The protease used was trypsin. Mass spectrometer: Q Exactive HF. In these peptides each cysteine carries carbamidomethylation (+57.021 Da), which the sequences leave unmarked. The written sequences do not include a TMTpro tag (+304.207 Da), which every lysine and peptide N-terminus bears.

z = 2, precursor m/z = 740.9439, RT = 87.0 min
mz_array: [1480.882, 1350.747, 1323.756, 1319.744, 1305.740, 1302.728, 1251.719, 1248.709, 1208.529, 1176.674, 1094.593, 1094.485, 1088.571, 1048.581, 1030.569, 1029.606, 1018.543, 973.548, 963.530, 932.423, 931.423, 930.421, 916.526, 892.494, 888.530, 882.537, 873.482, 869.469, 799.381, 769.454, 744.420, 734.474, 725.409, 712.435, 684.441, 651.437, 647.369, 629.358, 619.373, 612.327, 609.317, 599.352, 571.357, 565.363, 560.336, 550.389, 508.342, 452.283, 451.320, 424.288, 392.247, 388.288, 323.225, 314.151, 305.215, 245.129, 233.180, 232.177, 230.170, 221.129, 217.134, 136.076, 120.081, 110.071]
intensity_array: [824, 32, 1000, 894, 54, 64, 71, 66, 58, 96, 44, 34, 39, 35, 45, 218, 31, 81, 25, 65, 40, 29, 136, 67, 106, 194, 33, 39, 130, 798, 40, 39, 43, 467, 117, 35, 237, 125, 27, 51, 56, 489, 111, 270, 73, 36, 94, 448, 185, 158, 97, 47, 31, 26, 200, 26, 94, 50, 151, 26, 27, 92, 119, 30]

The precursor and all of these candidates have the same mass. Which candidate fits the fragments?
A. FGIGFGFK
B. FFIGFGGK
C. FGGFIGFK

FFIGFGGK, labeled B.

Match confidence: 99%
Peak identities:
immonium F 120.081
whole tag 305.215
a1 424.288
y1 451.320
b1 452.283
y2 508.342
y3 565.363
a2 571.357
b2 599.352
a3 684.441
b3 712.435
b4 769.454
y6 882.537
a5 888.530
b5 916.526
b6 973.548
y7 1029.606
b7 1030.569
prec 1480.882